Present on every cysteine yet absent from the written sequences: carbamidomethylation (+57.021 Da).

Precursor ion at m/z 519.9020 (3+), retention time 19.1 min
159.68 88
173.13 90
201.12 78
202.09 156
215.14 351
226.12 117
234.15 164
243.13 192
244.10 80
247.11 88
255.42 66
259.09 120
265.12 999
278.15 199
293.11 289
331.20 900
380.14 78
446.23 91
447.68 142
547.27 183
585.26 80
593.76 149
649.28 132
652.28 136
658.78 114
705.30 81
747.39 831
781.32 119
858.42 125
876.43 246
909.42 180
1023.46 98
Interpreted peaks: 278.15 = y2 +MK | 652.28 = y5 +NEM | 781.32 = y6 +E | 909.42 = y7 +K | 1023.46 = y8 +N | 593.76 = y9(2+) +Y | 243.13 = b2 +IE | 649.28 = b5 +EYN | 215.14 = a2
ID: IEEYNKENEMMK, probability 0.99
PTMs: none
Chemical formula: C65H104N16O24S2
Theoretical neutral mass: 1556.6851 Da
Precursor mass error: -0.6 ppm
Explained intensity: 23%
Bonds covered: 7 of 11
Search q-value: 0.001

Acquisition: The sample: organism: Plasmodium falciparum. Protein cleavage by trypsin. Fragmentation mode: HCD.